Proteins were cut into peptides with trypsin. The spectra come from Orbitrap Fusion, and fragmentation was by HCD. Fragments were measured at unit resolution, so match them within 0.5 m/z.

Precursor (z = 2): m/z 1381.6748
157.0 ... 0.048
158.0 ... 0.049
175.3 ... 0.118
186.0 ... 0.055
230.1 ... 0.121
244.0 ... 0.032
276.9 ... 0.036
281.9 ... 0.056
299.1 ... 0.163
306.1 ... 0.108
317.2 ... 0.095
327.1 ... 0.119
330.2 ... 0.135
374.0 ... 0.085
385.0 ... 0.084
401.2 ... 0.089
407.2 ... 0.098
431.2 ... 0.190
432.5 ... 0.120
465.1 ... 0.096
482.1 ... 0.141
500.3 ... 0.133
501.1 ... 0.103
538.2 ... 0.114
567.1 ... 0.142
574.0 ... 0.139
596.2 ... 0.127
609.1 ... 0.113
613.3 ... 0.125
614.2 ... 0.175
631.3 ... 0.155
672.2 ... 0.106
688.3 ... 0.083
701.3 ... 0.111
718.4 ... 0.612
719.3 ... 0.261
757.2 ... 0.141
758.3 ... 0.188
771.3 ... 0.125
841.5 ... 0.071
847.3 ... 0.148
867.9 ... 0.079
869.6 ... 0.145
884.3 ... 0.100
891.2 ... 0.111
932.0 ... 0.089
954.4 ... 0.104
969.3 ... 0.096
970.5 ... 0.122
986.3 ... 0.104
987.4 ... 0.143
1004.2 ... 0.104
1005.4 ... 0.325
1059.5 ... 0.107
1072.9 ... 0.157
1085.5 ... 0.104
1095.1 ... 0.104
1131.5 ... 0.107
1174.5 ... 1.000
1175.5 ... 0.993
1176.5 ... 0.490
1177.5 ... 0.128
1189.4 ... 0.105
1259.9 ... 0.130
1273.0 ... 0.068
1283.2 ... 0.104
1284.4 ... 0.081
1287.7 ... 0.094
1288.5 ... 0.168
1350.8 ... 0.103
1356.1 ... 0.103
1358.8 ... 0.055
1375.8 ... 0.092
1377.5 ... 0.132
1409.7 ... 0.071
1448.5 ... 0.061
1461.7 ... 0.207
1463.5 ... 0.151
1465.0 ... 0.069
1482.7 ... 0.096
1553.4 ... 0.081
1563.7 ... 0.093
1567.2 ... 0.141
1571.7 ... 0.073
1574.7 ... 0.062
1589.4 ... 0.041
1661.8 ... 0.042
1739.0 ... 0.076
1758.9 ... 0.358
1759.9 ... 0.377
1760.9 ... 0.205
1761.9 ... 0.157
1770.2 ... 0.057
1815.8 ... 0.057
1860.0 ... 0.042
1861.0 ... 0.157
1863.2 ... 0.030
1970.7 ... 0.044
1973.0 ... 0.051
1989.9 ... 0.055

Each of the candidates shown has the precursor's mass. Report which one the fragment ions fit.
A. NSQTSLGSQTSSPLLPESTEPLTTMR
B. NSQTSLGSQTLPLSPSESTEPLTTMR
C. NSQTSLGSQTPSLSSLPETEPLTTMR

(C)
b and y ions matched in the spectrum: 12 for A, 12 for B and 17 for C.

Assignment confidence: firm, 99%
Assignments:
m/z 306.1: y2
m/z 407.2: y3
m/z 718.4: y6
m/z 847.3: y7
m/z 1174.5: y10
m/z 1287.7: y11
m/z 1461.7: y13
m/z 1574.7: y14
m/z 1661.8: y15
m/z 1758.9: y16
m/z 1860.0: y17
m/z 330.2: b3
m/z 431.2: b4
m/z 631.3: b6
m/z 688.3: b7
m/z 157.0: y1-H2O
m/z 158.0: y1-NH3
m/z 701.3: y6-NH3
m/z 1059.5: y9-H2O
m/z 500.3: b5-H2O
m/z 613.3: b6-H2O
m/z 614.2: b6-NH3
m/z 758.3: b8-NH3
m/z 987.4: b10-NH3
m/z 1571.7: b16-NH3
m/z 719.3: y6 13C
m/z 1759.9: y16 13C